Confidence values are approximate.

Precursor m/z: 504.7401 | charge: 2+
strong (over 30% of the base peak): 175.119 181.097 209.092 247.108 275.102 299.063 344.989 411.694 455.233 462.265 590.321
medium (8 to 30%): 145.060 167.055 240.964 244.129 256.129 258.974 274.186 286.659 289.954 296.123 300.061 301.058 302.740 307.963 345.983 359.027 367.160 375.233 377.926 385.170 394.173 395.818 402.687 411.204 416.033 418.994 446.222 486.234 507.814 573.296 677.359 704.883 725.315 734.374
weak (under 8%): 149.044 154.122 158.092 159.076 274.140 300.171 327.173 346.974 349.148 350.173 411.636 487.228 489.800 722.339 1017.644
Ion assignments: 158.09 = y1-NH3 | 175.12 = y1 | 247.11 = a2 | 274.19 = y2 | 275.10 = b2 | 286.66 = y5-H2O++ | 375.23 = y3 | 462.27 = y4 | 573.30 = y5-NH3 | 590.32 = y5 | 677.36 = y6 | 734.37 = y7
Peptide candidates:
1. [Gln->pyro-Glu]-QYGSQSTVR - secure, 99%
Modifications: cyclisation to pyroglutamate on the N-terminus; Calculated monoisotopic mass: 1007.4672 Da; Precursor mass error: -1.6 ppm; Share of listed intensity explained: 24%; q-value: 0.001; Observed mass: 1007.466 Da

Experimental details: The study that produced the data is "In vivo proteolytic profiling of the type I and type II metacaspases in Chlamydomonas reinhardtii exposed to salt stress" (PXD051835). The specimen is from Chlamydomonas reinhardtii. The sample: material: cells; extract: N-terminal peptides enriched by strong cation exchange; mix: wild type (light label) and metacaspase mutant (heavy label). Protease: trypsin. Instrument and fragmentation method: Q Exactive HF, HCD.